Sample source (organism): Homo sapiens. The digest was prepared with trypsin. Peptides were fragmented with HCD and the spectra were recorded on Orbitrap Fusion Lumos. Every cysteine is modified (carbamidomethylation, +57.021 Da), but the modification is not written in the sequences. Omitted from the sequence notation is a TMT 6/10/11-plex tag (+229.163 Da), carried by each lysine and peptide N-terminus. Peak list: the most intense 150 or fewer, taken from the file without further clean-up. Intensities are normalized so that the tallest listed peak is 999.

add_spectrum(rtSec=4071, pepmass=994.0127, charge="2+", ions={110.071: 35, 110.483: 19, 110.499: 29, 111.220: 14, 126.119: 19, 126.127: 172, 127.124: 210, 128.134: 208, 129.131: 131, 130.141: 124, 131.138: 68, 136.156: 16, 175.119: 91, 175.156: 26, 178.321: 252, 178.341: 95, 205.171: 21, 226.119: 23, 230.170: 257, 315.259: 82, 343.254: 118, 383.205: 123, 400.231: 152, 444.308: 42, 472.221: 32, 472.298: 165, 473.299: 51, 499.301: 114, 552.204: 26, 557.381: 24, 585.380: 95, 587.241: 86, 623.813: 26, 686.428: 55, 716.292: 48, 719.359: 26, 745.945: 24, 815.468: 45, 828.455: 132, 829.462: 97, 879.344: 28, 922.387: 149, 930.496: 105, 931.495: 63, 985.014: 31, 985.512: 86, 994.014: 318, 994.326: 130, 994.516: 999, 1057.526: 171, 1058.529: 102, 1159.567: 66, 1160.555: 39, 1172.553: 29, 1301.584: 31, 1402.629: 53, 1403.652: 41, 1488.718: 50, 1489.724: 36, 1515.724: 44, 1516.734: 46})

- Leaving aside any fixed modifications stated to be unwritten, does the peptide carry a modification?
  Nope.

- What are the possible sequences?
  LEITEDGGDSIEVPGAR
Conf.: 99%

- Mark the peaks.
  175.119 y1, 400.231 y4, 499.301 y5, 828.455 y8, 1057.526 y11, 1172.553 y12, 1301.584 y13, 1402.629 y14, 1515.724 y15, 343.254 b1, 472.298 b2, 585.380 b3, 686.428 b4, 815.468 b5, 930.496 b6, 1159.567 b9, 1488.718 b12, 383.205 y4-17, 315.259 a1, 557.381 a3, 985.014 p-18(2+), 994.014 p(2+), 226.119 internal PGA, 230.170 tag ion, 126.119 tag reporter, 126.127 tag reporter, 127.124 tag reporter, 128.134 tag reporter, 129.131 tag reporter, 130.141 tag reporter, 131.138 tag reporter, 473.299 b2+i, 829.462 y8+i, 931.495 b6+i, 1058.529 y11+i, 1489.724 b12+i, 1516.734 y15+i

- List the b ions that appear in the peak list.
  b1, b2, b3, b4, b5, b6, b9 and b12.

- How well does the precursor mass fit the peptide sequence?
  The m/z should be 994.0127 in theory, so the error is 0.0 ppm.

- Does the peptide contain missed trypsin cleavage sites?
  No.

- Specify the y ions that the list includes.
  y1, y4, y5, y8, y11, y12, y13, y14 and y15.